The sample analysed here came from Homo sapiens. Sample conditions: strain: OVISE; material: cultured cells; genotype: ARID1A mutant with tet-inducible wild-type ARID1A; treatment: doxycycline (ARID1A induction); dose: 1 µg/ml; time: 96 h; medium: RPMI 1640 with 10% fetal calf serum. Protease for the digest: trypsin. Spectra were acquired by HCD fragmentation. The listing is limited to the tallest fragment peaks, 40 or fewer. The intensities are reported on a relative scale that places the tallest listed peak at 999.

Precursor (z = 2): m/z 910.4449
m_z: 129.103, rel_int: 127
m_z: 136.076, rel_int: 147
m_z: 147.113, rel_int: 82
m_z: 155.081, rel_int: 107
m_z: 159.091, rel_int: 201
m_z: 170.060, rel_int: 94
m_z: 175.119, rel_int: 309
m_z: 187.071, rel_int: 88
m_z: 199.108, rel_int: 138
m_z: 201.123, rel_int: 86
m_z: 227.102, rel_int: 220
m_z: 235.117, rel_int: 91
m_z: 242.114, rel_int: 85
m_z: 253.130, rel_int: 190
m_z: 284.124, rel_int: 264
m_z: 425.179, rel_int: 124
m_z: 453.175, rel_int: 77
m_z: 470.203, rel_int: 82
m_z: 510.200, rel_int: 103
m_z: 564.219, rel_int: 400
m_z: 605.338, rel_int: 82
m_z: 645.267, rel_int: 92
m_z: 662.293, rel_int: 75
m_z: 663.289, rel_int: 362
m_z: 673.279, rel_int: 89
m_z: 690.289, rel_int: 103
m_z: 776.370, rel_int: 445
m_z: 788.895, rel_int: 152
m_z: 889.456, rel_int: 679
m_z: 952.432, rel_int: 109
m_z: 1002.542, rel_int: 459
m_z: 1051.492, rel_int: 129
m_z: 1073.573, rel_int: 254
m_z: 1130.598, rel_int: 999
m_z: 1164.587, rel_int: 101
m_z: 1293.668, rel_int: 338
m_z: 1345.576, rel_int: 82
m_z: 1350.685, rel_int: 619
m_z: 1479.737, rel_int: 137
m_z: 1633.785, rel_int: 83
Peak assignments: 175.119 (y1); 564.219 (y4); 663.289 (y5); 776.370 (y6); 889.456 (y7); 1002.542 (y8); 1073.573 (y9); 1130.598 (y10); 1293.668 (y11); 1350.685 (y12); 1479.737 (y13); 788.895 (y14++); 1633.785 (y15); 470.203 (b4); 690.289 (b6); 662.293 (a6); 155.081 (internal-GP); 187.071 (internal-EG); 199.108 (internal-PE-CO); 227.102 (internal-PE); 284.124 (internal-GPE); 136.076 (imm. Y); 159.091 (imm. W)
Candidate peptides:
1) WGPEGYGAILLVNC(+57.02)DR - 0.99
Elemental formula: C81H122N22O24S
Precursor mass error: +1.6 ppm
Cleavages seen: 13 of 15
Protein: Protein-arginine deiminase type-1 (PADI1, Q9ULC6)
Location: 141-156
Species: Homo sapiens
Precursor neutral mass: 1818.875 Da